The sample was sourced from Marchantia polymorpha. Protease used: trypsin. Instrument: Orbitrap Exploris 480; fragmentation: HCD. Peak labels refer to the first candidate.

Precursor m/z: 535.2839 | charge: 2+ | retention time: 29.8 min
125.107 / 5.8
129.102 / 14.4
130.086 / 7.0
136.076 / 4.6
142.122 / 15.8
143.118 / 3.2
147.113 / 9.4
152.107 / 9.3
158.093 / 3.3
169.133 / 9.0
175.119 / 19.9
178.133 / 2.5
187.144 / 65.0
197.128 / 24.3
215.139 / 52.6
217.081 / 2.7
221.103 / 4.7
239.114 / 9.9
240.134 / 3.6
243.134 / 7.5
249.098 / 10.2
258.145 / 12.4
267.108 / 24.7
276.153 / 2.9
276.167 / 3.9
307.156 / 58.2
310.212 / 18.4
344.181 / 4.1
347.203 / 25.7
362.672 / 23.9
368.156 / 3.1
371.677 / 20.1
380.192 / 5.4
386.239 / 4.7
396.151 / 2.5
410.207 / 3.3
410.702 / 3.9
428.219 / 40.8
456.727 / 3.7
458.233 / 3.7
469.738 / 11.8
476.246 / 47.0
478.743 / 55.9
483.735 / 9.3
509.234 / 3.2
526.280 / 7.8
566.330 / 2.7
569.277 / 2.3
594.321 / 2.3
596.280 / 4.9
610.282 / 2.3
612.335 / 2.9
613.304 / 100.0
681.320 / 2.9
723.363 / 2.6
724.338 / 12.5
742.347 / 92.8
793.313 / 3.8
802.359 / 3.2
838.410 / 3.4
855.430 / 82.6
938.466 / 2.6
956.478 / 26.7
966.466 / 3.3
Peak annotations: 175.12 -> y1, 276.17 -> y2, 347.20 -> y3, 476.25 -> y4, 613.30 -> y5, 307.16 -> y5^2, 742.35 -> y6, 371.68 -> y6^2, 855.43 -> y7, 428.22 -> y7^2, 956.48 -> y8, 478.74 -> y8^2, 215.14 -> b2, 594.32 -> b5, 723.36 -> b6, 158.09 -> y1-17, 458.23 -> y4-18, 596.28 -> y5-17, 724.34 -> y6-18, 362.67 -> y6-18^2, 838.41 -> y7-17, 938.47 -> y8-18, 469.74 -> y8-18^2, 197.13 -> b2-18, 310.21 -> b3-18, 187.14 -> a2, 566.33 -> a5, 526.28 -> precursor-18^2, 239.11 -> int EH-28, 243.13 -> int LE, 249.10 -> int EH-18, 267.11 -> int EH, 344.18 -> int TLE, 380.19 -> int LEH, 396.15 -> int EHE, 509.23 -> int LEHE
Interpretation: LTLEHEATR, probability 99%
Formula: C45H76N14O16; Calculated monoisotopic mass: 1068.5564 Da; Precursor error: -2.9 ppm; Bonds covered: 8 of 8; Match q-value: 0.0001; Protein match: AAA+ ATPase domain-containing protein (AXG93_862s1010, A0A176WJA4); Location: 46-54; Precursor neutral mass: 1068.553 Da